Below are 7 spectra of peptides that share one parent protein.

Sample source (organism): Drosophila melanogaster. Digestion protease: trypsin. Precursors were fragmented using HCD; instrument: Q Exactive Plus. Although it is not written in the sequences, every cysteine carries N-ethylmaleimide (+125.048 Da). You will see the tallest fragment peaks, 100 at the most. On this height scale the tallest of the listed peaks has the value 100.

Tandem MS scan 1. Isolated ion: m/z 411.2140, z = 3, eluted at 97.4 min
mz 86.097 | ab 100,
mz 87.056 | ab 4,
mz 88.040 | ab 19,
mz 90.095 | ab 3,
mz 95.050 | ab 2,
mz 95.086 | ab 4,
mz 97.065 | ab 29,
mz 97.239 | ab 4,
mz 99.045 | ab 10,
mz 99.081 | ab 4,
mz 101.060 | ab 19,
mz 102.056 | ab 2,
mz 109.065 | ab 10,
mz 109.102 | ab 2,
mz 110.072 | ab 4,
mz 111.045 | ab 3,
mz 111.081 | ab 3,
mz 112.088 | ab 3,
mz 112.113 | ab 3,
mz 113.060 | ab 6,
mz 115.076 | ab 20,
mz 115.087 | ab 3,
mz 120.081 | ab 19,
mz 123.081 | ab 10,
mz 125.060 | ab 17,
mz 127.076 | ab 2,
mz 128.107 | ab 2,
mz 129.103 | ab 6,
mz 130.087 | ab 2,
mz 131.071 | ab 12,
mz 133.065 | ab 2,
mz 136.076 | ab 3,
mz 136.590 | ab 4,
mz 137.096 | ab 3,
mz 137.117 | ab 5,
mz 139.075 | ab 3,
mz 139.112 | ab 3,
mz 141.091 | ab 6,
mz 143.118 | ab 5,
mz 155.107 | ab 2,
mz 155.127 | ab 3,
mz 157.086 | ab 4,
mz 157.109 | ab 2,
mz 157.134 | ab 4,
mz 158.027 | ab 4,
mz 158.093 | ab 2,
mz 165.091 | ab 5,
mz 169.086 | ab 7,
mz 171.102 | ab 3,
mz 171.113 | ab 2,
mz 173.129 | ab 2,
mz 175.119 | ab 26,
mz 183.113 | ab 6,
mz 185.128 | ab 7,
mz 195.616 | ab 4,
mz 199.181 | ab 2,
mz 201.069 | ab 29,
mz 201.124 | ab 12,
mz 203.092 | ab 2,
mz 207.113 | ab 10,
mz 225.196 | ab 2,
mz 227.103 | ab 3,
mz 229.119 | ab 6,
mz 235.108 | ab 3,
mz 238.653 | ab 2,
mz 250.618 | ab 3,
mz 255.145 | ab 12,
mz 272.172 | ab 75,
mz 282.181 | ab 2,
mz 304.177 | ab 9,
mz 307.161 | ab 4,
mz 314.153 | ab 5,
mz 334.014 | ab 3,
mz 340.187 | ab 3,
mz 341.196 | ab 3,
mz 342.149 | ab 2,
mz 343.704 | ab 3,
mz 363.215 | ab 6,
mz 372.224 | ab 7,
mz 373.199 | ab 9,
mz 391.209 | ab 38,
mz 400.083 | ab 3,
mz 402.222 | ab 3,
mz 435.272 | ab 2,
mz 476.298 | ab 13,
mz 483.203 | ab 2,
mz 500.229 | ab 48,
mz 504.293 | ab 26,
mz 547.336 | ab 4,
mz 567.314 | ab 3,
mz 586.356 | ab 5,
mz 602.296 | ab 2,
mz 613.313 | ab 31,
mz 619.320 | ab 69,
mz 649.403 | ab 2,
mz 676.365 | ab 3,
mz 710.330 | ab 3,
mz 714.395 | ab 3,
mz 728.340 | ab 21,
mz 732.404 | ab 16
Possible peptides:
#1 RFSLDLCPR [99%]
Fragment matches:
* 86.097 = immonium L/I
* 88.040 = immonium D
* 112.088 = immonium R-NH3
* 120.081 = immonium F
* 136.590 = y(2)++
* 157.109 = y(1)-H2O
* 158.093 = y(1)-NH3
* 173.129 = int SL-CO
* 175.119 = y(1)
* 183.113 = int SL-H2O
* 201.124 = int SL
* 207.113 = int FS-CO
* 229.119 = int LD
* 235.108 = int FS
* 250.618 = y(3)++
* 255.145 = y(2)-NH3
* 272.172 = y(2)
* 304.177 = b(2)
* 307.161 = y(4)++
* 314.153 = int LC-CO
* 342.149 = int LC
* 363.215 = a(3)
* 373.199 = b(3)-H2O
* 391.209 = b(3)
* 476.298 = a(4)
* 483.203 = y(3)-NH3
* 500.229 = y(3)
* 504.293 = b(4)
* 602.296 = b(5)-NH3
* 613.313 = y(4)
* 619.320 = b(5)
* 710.330 = y(5)-H2O
* 714.395 = b(6)-H2O
* 728.340 = y(5)
* 732.404 = b(6)

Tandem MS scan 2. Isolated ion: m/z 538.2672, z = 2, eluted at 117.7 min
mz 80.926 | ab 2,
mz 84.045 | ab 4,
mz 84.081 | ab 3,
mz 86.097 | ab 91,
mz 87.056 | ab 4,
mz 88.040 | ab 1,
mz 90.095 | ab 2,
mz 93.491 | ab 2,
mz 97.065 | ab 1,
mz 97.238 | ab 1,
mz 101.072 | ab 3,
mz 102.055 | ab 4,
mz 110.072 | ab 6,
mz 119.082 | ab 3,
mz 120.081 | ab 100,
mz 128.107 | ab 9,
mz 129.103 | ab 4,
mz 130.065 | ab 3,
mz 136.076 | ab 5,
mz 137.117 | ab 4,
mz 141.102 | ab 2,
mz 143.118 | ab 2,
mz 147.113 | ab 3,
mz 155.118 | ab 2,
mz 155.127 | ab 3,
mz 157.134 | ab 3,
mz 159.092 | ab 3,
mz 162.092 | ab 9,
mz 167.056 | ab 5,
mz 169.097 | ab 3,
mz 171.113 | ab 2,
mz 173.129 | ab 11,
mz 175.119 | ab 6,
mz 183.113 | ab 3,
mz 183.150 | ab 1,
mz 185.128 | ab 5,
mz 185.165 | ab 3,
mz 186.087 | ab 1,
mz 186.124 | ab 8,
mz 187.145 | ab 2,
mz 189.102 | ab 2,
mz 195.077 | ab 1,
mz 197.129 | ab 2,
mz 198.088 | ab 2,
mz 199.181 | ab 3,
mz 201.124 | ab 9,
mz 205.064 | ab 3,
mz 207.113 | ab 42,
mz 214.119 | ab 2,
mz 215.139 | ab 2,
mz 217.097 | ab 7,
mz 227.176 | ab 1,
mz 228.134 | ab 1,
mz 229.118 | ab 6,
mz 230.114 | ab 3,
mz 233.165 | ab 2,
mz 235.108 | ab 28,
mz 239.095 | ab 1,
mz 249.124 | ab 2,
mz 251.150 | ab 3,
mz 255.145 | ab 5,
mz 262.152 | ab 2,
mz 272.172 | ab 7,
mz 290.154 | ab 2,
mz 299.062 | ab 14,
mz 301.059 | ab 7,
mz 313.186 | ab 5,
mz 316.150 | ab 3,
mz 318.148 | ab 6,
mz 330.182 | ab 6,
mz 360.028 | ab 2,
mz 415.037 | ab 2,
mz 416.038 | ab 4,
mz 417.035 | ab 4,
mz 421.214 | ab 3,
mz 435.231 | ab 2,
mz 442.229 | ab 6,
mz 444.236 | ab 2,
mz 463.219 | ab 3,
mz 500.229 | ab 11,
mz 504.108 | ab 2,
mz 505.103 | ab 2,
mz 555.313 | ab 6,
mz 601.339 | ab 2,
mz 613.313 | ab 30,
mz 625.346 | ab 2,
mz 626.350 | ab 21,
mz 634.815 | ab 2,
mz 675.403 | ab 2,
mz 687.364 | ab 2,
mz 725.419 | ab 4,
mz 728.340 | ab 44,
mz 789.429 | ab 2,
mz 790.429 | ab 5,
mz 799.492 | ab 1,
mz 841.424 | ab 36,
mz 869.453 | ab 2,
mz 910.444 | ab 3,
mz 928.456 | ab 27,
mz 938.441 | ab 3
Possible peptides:
#1 FSLDLCPR [99%]
Fragment matches:
* 86.097 = immonium L/I
* 88.040 = immonium D
* 120.081 = immonium F
* 173.129 = int SL-CO
* 175.119 = y(1)
* 183.113 = int SL-H2O
* 201.124 = int SL
* 207.113 = a(2)
* 217.097 = b(2)-H2O
* 229.118 = int LD
* 235.108 = b(2)
* 255.145 = y(2)-NH3
* 272.172 = y(2)
* 316.150 = int SLD
* 330.182 = b(3)-H2O
* 421.214 = y(6)++
* 463.219 = b(4)
* 500.229 = y(3)
* 613.313 = y(4)
* 728.340 = y(5)
* 841.424 = y(6)
* 910.444 = y(7)-H2O
* 928.456 = y(7)

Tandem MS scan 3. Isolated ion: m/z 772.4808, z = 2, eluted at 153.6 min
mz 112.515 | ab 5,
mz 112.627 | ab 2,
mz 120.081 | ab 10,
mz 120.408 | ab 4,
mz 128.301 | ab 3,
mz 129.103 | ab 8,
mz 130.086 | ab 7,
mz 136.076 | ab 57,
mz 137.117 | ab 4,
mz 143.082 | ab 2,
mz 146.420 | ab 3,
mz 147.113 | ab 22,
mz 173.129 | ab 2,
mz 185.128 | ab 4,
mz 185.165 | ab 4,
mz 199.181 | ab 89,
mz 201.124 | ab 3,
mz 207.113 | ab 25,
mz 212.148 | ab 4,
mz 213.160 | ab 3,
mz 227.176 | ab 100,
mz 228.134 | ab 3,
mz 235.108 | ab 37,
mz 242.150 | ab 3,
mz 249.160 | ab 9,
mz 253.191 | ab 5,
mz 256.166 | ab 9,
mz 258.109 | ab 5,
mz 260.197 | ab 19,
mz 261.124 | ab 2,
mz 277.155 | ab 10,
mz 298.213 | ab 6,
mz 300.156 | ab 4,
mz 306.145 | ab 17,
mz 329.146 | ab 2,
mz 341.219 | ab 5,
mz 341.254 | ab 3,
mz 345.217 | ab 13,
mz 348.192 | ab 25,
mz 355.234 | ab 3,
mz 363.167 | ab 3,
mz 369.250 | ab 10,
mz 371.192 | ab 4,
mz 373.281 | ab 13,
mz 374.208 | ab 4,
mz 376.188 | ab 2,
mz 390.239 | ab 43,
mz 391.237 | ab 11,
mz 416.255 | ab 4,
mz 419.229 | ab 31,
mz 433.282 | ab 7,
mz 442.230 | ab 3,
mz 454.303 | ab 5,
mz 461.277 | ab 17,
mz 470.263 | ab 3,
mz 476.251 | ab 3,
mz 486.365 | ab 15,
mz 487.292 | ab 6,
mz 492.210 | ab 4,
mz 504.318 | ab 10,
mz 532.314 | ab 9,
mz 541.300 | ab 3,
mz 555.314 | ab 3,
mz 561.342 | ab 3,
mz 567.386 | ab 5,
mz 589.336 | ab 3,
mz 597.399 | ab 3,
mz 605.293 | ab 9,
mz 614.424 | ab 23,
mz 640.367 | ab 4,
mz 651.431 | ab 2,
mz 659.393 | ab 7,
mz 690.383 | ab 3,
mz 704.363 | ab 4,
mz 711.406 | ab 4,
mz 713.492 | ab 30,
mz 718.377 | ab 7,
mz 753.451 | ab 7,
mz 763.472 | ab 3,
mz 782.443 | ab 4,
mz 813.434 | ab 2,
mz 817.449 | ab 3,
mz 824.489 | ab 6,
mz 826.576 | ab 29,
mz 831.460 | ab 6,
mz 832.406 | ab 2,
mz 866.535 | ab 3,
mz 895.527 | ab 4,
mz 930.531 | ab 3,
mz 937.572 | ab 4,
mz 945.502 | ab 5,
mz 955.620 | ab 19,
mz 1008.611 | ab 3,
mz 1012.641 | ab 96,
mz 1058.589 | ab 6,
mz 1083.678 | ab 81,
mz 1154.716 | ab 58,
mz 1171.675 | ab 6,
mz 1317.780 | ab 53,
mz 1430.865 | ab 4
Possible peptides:
#1 ILYAAGELVQLLIK [99%]
Fragment matches:
* 129.103 = y(1)-H2O
* 130.086 = y(1)-NH3
* 136.076 = immonium Y
* 143.082 = int AA
* 147.113 = y(1)
* 185.165 = int LV-CO
* 199.181 = a(2)
* 207.113 = int YA-CO
* 213.160 = int LV
* 227.176 = b(2)
* 228.134 = int VQ
* 235.108 = int YA
* 242.150 = int QL
* 249.160 = int LY-CO
* 258.109 = int AGE
* 260.197 = y(2)
* 277.155 = int LY
* 300.156 = int GEL
* 306.145 = int YAA
* 329.146 = int AAGE
* 341.219 = int LVQ
* 348.192 = int LYA
* 355.234 = int QLL
* 363.167 = int YAAG
* 371.192 = int AGEL
* 373.281 = y(3)
* 390.239 = b(3)
* 419.229 = int LYAA
* 433.282 = a(4)
* 454.303 = int LVQL
* 461.277 = b(4)
* 470.263 = int ELVQ
* 486.365 = y(4)
* 504.318 = a(5)
* 532.314 = b(5)
* 561.342 = a(6)
* 589.336 = b(6)
* 597.399 = y(5)-NH3
* 614.424 = y(5)
* 659.393 = y(12)++
* 690.383 = a(7)
* 713.492 = y(6)
* 718.377 = b(7)
* 763.472 = precursor-H2O++
* 826.576 = y(7)
* 831.460 = b(8)
* 930.531 = b(9)
* 955.620 = y(8)
* 1012.641 = y(9)
* 1058.589 = b(10)
* 1083.678 = y(10)
* 1154.716 = y(11)
* 1171.675 = b(11)
* 1317.780 = y(12)
* 1430.865 = y(13)

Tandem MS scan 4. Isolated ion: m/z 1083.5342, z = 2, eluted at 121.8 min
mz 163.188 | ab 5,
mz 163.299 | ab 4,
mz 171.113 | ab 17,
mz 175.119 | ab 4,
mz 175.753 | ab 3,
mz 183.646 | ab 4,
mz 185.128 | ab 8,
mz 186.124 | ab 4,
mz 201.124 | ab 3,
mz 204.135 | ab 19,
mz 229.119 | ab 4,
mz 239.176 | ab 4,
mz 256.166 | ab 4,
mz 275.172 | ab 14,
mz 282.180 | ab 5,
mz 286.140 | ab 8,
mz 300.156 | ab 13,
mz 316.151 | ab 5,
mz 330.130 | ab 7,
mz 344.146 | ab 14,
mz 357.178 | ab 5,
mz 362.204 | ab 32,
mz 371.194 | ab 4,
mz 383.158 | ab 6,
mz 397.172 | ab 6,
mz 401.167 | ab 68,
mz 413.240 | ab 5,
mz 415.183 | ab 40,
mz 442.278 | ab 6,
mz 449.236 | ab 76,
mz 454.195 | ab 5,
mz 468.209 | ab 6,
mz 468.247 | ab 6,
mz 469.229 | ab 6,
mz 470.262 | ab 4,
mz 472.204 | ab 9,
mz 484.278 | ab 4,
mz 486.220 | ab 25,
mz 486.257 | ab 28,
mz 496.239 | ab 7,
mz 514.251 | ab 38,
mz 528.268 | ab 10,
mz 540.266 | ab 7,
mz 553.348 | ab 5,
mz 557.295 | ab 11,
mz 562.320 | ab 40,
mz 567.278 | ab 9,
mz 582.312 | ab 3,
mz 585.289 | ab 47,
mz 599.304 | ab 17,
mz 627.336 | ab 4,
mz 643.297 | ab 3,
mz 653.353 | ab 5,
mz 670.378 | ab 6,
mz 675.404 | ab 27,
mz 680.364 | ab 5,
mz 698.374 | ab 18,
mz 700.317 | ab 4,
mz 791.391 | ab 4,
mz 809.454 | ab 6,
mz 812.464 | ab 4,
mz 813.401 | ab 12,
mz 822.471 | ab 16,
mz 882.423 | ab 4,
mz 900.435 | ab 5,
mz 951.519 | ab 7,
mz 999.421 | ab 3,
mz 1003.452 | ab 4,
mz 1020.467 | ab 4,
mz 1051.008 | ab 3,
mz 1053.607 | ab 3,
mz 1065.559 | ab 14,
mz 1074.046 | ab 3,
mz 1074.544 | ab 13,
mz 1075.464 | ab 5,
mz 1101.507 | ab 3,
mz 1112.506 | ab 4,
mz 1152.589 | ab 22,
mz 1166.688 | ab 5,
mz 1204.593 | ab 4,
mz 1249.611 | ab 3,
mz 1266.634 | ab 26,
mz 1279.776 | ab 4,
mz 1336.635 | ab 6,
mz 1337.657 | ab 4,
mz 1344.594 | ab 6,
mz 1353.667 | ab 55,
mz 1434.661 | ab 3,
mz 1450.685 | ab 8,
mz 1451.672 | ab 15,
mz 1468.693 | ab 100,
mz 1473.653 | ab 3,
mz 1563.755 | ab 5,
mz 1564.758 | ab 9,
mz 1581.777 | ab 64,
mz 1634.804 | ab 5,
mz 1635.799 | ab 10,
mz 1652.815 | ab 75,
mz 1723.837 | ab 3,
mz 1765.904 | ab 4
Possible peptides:
#1 AVDDIALDSNSNEFLLSSAGK [99%]
Fragment matches:
* 171.113 = b(2)
* 185.128 = int IA
* 186.124 = y(2)-H2O
* 201.124 = int LS
* 204.135 = y(2)
* 229.119 = int DI
* 275.172 = y(3)
* 286.140 = b(3)
* 300.156 = int DIA
* 316.151 = int LDS
* 330.130 = int VDD
* 344.146 = int DDI
* 362.204 = y(4)
* 383.158 = b(4)-H2O
* 401.167 = b(4)
* 413.240 = int DIAL
* 415.183 = int DDIA
* 449.236 = y(5)
* 486.257 = a(5)
* 496.239 = b(5)-H2O
* 514.251 = b(5)
* 557.295 = a(6)
* 562.320 = y(6)
* 567.278 = b(6)-H2O
* 585.289 = b(6)
* 670.378 = a(7)
* 675.404 = y(7)
* 680.364 = b(7)-H2O
* 698.374 = b(7)
* 791.391 = y(15)++
* 813.401 = b(8)
* 822.471 = y(8)
* 882.423 = b(9)-H2O
* 900.435 = b(9)
* 951.519 = y(9)
* 1065.559 = y(10)
* 1101.507 = b(11)
* 1152.589 = y(11)
* 1249.611 = y(12)-NH3
* 1266.634 = y(12)
* 1336.635 = y(13)-NH3
* 1344.594 = b(13)
* 1353.667 = y(13)
* 1450.685 = y(14)-H2O
* 1451.672 = y(14)-NH3
* 1468.693 = y(14)
* 1473.653 = b(14)-H2O
* 1563.755 = y(15)-H2O
* 1564.758 = y(15)-NH3
* 1581.777 = y(15)
* 1634.804 = y(16)-H2O
* 1635.799 = y(16)-NH3
* 1652.815 = y(16)
* 1765.904 = y(17)

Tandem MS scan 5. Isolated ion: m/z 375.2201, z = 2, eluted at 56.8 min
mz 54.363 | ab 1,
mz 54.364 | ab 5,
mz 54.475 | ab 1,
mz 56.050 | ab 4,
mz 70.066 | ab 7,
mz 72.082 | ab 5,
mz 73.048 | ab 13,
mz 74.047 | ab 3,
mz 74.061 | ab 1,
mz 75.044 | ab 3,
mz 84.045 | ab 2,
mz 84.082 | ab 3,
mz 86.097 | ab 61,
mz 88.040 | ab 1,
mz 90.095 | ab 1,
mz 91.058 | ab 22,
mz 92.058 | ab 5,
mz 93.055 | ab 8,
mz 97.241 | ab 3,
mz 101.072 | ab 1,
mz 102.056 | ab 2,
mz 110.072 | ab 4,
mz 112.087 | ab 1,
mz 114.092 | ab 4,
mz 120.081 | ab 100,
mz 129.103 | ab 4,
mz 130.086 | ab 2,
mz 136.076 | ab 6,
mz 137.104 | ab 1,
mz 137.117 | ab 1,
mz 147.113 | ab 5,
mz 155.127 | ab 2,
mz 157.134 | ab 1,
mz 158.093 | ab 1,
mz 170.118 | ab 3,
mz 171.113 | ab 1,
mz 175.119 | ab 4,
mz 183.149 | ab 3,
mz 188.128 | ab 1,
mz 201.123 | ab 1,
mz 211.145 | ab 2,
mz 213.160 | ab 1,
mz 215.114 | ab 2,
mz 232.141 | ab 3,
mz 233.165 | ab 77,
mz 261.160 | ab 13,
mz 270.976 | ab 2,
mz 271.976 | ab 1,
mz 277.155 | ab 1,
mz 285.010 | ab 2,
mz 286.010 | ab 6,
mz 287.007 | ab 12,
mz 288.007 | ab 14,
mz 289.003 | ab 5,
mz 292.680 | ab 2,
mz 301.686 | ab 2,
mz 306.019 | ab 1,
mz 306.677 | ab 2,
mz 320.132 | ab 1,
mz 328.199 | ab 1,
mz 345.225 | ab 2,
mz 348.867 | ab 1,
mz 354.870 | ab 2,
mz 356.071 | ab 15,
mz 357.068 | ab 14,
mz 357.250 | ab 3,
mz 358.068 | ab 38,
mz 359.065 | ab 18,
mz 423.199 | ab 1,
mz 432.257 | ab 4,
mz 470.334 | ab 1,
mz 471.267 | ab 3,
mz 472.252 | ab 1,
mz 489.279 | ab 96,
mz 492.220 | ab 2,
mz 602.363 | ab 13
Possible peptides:
#1 FLGSLGR [99%]
Fragment matches:
* 86.097 = immonium L/I
* 112.087 = immonium R-NH3
* 120.081 = immonium F
* 158.093 = y(1)-NH3
* 171.113 = int LG
* 175.119 = y(1)
* 201.123 = int SL
* 215.114 = y(2)-NH3
* 232.141 = y(2)
* 233.165 = a(2)
* 261.160 = b(2)
* 292.680 = y(6)-H2O++
* 301.686 = y(6)++
* 328.199 = y(3)-NH3
* 345.225 = y(3)
* 432.257 = y(4)
* 471.267 = y(5)-H2O
* 472.252 = y(5)-NH3
* 489.279 = y(5)
* 602.363 = y(6)

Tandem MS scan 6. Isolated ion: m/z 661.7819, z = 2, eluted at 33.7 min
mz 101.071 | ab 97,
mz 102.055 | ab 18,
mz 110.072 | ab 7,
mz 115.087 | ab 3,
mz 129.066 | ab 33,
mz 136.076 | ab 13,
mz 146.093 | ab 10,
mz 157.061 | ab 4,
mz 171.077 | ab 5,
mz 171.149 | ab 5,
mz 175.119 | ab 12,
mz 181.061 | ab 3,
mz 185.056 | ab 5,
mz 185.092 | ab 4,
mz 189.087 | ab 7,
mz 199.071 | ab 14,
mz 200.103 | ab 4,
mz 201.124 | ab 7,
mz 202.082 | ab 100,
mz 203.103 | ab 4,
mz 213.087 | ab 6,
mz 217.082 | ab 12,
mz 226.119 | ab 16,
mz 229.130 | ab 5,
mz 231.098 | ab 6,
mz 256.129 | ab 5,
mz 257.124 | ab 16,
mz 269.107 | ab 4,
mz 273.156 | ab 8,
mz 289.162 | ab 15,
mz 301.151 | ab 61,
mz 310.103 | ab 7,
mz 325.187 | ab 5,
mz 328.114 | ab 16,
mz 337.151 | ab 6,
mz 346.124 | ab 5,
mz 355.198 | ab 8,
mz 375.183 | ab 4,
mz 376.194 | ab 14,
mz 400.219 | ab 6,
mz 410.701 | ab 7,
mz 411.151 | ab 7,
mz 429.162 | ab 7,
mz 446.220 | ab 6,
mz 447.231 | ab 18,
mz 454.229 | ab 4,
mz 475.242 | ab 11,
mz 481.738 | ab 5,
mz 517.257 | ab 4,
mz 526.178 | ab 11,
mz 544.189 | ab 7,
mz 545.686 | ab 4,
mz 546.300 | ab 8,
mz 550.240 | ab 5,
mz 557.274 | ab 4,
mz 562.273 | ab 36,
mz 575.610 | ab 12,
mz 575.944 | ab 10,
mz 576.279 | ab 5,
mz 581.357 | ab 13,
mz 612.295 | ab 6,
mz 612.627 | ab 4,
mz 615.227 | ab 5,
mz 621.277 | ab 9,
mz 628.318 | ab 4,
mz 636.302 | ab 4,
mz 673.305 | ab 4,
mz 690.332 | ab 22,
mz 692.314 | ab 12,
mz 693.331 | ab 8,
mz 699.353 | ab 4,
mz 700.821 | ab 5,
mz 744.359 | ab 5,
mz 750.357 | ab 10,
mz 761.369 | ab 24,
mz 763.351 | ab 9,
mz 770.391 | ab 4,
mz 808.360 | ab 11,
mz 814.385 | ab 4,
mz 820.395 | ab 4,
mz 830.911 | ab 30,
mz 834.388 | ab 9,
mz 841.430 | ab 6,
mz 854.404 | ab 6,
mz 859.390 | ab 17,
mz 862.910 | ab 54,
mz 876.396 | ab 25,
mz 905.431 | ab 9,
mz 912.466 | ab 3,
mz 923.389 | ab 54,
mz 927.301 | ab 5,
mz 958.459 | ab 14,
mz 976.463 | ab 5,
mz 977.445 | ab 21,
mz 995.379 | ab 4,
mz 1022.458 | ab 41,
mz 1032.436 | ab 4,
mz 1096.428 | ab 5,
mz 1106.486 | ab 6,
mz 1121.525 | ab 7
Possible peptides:
#1 ESETDAQSWNR [90%]
Fragment matches:
* 101.071 = immonium Q
* 102.055 = a(1)
* 175.119 = y(1)
* 189.087 = a(2)
* 199.071 = b(2)-H2O
* 217.082 = b(2)
* 289.162 = y(2)
* 328.114 = b(3)-H2O
* 346.124 = b(3)
* 429.162 = b(4)-H2O
* 475.242 = y(3)
* 544.189 = b(5)-H2O
* 562.273 = y(4)
* 615.227 = b(6)-H2O
* 673.305 = y(5)-NH3
* 690.332 = y(5)
* 761.369 = y(6)
* 876.396 = y(7)
* 977.445 = y(8)
* 1106.486 = y(9)
Further peaks fit a co-eluting peptide: SNVVDDM[Oxidation]VASNR/2 at m/z 661.81, with b(2) 202.082, b(3) 301.151, y(3) 376.194, b(4) 400.219, y(4) 447.231, y(5) 546.300, y(6) 693.331, y(7) 808.360, y(8) 923.389, y(9) 1022.458, y(10) 1121.525

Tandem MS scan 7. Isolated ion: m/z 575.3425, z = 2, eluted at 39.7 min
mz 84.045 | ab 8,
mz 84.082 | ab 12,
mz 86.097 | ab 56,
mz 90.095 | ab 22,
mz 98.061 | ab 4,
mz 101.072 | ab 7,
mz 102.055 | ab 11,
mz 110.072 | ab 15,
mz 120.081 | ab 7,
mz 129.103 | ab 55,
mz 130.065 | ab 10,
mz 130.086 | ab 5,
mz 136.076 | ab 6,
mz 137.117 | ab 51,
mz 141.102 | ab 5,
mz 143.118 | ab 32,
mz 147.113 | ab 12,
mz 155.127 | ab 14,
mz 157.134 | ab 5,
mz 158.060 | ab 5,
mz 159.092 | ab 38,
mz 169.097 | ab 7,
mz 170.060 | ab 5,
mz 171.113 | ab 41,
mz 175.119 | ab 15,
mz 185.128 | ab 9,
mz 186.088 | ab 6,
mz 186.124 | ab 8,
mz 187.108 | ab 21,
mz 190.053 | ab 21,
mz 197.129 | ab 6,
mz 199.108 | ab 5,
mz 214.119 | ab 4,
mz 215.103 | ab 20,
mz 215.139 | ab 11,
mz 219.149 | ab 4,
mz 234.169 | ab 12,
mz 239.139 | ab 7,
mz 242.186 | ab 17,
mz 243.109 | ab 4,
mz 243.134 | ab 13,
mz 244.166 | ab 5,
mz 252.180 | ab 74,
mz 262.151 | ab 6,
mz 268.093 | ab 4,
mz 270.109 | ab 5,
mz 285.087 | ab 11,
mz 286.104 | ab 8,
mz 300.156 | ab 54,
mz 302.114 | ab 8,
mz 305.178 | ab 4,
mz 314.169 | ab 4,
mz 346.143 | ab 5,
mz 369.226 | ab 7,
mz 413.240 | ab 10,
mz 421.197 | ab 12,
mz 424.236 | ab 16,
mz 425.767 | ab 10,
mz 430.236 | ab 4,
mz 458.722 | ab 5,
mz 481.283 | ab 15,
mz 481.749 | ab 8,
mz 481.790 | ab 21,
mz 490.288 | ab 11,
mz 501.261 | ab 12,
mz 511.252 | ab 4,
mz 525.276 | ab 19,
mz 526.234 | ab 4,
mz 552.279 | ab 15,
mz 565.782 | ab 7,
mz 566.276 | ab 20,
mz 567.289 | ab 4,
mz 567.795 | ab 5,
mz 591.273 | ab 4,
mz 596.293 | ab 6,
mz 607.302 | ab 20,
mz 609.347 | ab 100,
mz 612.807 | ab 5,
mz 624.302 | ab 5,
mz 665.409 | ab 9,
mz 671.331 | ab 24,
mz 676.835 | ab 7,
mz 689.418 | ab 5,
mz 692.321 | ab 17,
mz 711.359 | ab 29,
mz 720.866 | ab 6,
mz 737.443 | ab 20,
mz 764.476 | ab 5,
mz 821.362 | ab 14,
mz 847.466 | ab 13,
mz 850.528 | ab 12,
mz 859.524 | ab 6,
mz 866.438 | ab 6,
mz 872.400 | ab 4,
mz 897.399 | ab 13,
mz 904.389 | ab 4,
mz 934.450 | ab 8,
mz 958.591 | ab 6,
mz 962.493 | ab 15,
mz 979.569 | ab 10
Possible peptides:
#1 GIELKPHISR [98%]
Fragment matches:
* 84.045 = immonium E-H2O
* 84.082 = immonium K-NH3
* 86.097 = immonium L/I
* 102.055 = immonium E
* 110.072 = immonium H
* 143.118 = a(2)
* 171.113 = b(2)
* 175.119 = y(1)
* 262.151 = y(2)
* 300.156 = b(3)
* 305.178 = y(5)++
* 369.226 = y(6)++
* 413.240 = b(4)
* 425.767 = y(7)++
* 481.283 = y(8)-H2O++
* 490.288 = y(8)++
* 609.347 = y(5)
* 737.443 = y(6)
* 850.528 = y(7)
* 979.569 = y(8)

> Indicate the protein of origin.
Rab proteins geranylgeranyltransferase component A (Rep, Q9V8W3).

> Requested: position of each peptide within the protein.
ESETDAQSWNR (82-92), RFSLDLCPR (101-109), FSLDLCPR (102-109), ILYAAGELVQLLIK (110-123), FLGSLGR (237-243), AVDDIALDSNSNEFLLSSAGK (279-299), GIELKPHISR (318-327).

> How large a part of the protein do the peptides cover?
72 of 511 residues (14%).